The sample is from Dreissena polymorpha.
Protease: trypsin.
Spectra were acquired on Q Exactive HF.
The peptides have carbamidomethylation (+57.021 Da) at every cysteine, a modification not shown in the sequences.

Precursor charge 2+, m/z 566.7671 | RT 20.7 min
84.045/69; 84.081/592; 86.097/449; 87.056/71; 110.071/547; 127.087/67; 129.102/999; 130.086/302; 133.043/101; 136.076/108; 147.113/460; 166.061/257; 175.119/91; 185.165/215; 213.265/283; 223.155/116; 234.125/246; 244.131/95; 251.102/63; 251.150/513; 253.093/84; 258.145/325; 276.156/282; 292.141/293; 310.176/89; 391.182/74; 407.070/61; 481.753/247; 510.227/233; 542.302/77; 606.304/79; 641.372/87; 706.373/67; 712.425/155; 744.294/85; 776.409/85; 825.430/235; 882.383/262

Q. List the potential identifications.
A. LHDYNVDEK
Assignment confidence: very high

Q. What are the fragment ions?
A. y1-H2O 129.102, K-NH3 immonium 84.081, H immonium 110.071, b2 251.150, y1 147.113, L/I immonium 86.097, y2-H2O 258.145, y1-NH3 130.086, y2 276.156, y7 882.383, y8++ 510.227, a2 223.155, Y immonium 136.076, internal-HD 253.093, y3 391.182, N immonium 87.056, E-H2O immonium 84.045

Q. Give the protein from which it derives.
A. alpha-mannosidase (DPMN_035724, A0A9D4M9P2), residues 577 to 585.

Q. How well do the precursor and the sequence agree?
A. The calculated m/z equals 566.7671; accordingly, the error equals 0.0 ppm.